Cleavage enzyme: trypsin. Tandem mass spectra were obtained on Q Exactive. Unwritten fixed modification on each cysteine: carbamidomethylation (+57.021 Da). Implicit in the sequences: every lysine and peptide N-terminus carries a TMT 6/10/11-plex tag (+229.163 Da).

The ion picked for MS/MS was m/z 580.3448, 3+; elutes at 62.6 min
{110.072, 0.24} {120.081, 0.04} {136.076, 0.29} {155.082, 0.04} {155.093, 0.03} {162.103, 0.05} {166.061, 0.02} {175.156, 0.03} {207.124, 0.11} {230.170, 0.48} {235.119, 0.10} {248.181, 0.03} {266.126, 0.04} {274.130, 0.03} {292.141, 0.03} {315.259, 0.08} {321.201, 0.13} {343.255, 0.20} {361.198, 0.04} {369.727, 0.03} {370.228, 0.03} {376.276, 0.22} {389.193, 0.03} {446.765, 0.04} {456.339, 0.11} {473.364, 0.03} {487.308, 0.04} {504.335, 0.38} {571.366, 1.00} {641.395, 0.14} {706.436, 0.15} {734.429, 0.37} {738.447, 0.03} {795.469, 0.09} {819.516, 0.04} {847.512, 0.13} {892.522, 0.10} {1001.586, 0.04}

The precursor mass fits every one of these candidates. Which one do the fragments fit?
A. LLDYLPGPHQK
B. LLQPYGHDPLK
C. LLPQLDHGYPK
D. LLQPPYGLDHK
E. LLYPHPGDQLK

The answer is LLDYLPGPHQK, option A. Tally of matched b and y ions: 15 for A, 3 for B, 3 for C, 3 for D and 3 for E.

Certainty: high
Matched peaks:
ion	m/z
b3	571.366
cleaved tag	230.170
y2	504.335
b4	734.429
imm Y	136.076
imm H	110.072
y1	376.276
b1	343.255
a4	706.436
y3	641.395
b5	847.512
y3++	321.201
internal PH-CO	207.124
b2	456.339
internal PH	235.119
y6	892.522
y5	795.469
a1	315.259
internal PG	155.082
b7	1001.586
internal HQ	266.126
a5	819.516
y6++	446.765
y2-NH3	487.308
y4	738.447
internal GPH	292.141
internal PGPH	389.193
y4++	369.727